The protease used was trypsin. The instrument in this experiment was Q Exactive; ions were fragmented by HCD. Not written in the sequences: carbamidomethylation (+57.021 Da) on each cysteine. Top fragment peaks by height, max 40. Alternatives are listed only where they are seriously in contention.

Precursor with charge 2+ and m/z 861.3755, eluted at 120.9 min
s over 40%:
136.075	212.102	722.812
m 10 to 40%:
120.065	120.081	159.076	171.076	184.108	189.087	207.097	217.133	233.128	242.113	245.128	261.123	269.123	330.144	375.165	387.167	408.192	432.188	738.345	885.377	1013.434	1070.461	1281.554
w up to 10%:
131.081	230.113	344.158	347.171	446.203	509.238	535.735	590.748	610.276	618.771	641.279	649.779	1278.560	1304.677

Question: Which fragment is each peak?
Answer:
120.065 → y1
120.081 → imm(F)
131.081 → int. AS-CO
136.075 → imm(Y)
159.076 → int. AS
184.108 → int. PN-CO
189.087 → y2-H2O
207.097 → y2
212.102 → int. PN
217.133 → a2
230.113 → int. TQ
233.128 → int. PY-CO
245.128 → b2
261.123 → int. PY
269.123 → int. GPN
375.165 → int. PNY
408.192 → b3
432.188 → int. GPNY
446.203 → int. PNYA
509.238 → b4
738.345 → b6
885.377 → b7
1013.434 → b8
1070.461 → b9
1281.554 → b11

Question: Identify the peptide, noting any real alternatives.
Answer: FPYTTQM[Oxidation]QGPNYAST
Certainty: very strong

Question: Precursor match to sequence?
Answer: Taking 861.3774 as the calculated m/z, the error equals -2.2 ppm.

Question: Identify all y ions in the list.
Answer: y1 and y2.